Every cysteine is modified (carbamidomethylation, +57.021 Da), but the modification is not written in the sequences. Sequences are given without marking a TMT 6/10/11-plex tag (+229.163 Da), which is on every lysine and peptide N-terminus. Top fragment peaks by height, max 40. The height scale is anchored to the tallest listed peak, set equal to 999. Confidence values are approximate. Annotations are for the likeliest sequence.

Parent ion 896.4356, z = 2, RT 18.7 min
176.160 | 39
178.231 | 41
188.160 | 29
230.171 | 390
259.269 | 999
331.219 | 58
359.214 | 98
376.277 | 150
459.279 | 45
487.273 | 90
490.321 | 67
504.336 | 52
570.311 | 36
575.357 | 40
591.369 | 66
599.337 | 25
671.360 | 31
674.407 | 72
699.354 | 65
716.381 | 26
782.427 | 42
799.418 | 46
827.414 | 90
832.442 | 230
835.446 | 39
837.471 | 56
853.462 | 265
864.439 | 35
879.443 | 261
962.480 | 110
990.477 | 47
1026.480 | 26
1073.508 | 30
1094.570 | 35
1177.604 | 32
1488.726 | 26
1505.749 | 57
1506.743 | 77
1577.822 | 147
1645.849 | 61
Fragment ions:
m/z 376.28: y1 +K
m/z 504.34: y2 +Q
m/z 591.37: y3 +S
m/z 359.21: b1 +E
m/z 487.27: b2 +Q
m/z 674.41: y4-CH4SO
m/z 837.47: y5-CH4SO
m/z 1094.57: y7-CH4SO
m/z 570.31: b3-CH4SO
m/z 699.35: b4-CH4SO
m/z 827.41: b5-CH4SO
m/z 990.48: b6-CH4SO
m/z 331.22: a1
m/z 459.28: a2
m/z 864.44: prec-CH4SO^2+
m/z 230.17: intact tag
Peptide candidates:
1) EQM[Oxidation]EQYM[Oxidation]SQK (good)
Modified residues: oxidation on M3 and oxidation on M7
Formula: C69[13C]8H124N16[15N]2O26S2
Calculated mass: 1790.8585 Da
Error: -1.0 ppm
Cleavages seen: 5 of 9
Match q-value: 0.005
From protein: UvrABC system protein A (uvrA, O34863)
Location: 395-404
Order taken from the database: M3-M7

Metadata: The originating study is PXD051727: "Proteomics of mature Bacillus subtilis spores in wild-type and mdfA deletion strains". Origin (species): Bacillus subtilis PY79. Conditions of this sample: strain: PY79; material: mature spores; extract: high pH reversed-phase peptide fraction; fraction: 1. Digest: trypsin. Analysis was carried out on Orbitrap Fusion.